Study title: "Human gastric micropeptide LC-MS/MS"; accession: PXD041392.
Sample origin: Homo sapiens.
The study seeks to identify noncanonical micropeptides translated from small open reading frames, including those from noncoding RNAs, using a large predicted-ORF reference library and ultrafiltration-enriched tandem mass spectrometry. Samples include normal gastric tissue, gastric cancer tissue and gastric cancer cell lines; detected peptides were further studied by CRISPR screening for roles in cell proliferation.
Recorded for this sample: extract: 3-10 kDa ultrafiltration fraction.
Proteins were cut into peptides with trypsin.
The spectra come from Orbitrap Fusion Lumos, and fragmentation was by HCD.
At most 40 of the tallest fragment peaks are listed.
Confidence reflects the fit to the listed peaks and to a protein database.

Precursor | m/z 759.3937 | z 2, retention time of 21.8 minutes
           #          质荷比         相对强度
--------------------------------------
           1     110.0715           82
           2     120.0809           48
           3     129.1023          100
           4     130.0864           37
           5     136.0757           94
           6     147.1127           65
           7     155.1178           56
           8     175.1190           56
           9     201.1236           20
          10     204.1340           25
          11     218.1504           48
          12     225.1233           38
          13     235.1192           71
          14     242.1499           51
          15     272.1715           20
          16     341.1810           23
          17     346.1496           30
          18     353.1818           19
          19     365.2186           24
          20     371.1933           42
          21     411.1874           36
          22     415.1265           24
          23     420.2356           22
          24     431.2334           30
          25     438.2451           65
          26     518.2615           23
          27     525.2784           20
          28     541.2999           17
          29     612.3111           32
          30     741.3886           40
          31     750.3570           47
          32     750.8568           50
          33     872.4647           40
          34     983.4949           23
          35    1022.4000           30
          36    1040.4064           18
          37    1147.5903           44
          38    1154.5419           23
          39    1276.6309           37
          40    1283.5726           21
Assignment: [Delta:H(2)C(2)]-SKEFQLFSSPHGK (prob. 0.85) / other (prob. 0.15)
Error: +3.6 ppm | Explained intensity: 58% | Cleavages seen: 9 of 12 | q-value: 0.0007 | Protein: Serotransferrin (TF, P02787) | Position in protein: 298-310 | Organism: Homo sapiens
What each peak is: {"imm. H": 110.07, "imm. F": 120.08, "y(1)-H2O": 129.10, "y(1)-NH3": 130.09, "y(1)": 147.11, "y(2)": 204.13, "b(2)-NH3": 225.12, "int. PH": 235.12, "b(2)": 242.15, "b(3)-H2O": 353.18, "b(3)": 371.19, "y(4)-H2O": 420.24, "y(4)": 438.25, "b(4)": 518.26, "y(5)": 525.28, "y(6)": 612.31, "b(6)-H2O": 741.39, "y(8)": 872.46, "y(9)-NH3": 983.49, "y(10)": 1147.59, "y(11)": 1276.63}